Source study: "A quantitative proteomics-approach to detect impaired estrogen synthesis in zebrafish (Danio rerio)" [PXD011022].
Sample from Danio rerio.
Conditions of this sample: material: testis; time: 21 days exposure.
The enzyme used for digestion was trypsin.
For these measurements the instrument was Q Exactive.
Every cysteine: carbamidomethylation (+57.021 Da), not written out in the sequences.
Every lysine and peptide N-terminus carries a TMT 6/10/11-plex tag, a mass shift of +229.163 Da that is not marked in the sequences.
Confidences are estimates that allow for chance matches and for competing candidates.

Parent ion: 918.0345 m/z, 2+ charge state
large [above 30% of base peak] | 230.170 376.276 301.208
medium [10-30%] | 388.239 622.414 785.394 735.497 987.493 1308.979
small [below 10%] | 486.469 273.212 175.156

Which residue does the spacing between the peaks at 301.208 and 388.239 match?
They sit 87.031 apart, and that matches serine (S) (residue mass 87.032).

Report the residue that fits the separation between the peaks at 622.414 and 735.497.
Taking the difference yields 113.083, in agreement with leucine or isoleucine (L/I), residue mass 113.084.

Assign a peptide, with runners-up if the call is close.
ASPNADTTILFVK
Posterior probability: 99%
Alternative assignments: none close

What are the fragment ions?
230.170 (tag ion); 376.276 (y(1)); 301.208 (b(1)); 388.239 (b(2)); 622.414 (y(3)); 785.394 (b(6)); 735.497 (y(4)); 987.493 (b(8)); 273.212 (a(1))

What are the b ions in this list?
b1, b2, b6 and b8.

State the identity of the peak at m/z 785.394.
m/z: 785.394 | Ion: b(6) | Description: the first 6 residues (ASPNAD), charge 1+

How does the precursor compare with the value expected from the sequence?
The error is -3.3 ppm relative to the theoretical m/z of 918.0376.